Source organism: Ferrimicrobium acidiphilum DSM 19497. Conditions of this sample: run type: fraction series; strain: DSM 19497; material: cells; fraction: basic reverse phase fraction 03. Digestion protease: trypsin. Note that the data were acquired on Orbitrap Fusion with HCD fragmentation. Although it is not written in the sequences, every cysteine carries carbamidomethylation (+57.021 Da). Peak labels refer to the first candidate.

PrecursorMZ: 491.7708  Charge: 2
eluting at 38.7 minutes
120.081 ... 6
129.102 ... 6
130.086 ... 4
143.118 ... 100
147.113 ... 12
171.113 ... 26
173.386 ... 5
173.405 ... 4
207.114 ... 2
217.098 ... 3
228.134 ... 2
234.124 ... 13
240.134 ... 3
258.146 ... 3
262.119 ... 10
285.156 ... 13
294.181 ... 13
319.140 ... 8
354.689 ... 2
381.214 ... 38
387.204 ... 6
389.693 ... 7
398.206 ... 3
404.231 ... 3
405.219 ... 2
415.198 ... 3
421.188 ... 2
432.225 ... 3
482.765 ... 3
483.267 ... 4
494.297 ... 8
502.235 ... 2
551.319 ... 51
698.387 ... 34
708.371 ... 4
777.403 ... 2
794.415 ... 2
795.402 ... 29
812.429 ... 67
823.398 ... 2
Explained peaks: y1 147.113, y2 294.181, y3 381.214, y4 494.297, y5 551.319, y6 698.387, y7 812.429, b2 171.113, b3 285.156, b4 432.225, y1-18 129.102, y1-17 130.086, y7-18 794.415, y7-17 795.402, y7-17^2 398.206, b4-17 415.198, a2 143.118, a4 404.231, precursor-18^2 482.765, int(LN) 228.134, int(NF-28) 234.124, int(GIS-18) 240.134, int(GIS) 258.146, int(NF) 262.119, int(NFG) 319.140, imm(F) 120.081
Proposed peptide: GLNFGISFK (confident)
Elemental formula: C47H71N11O12 | Mass error: -1.3 ppm | Order not fixed by the main ion series: G1-L2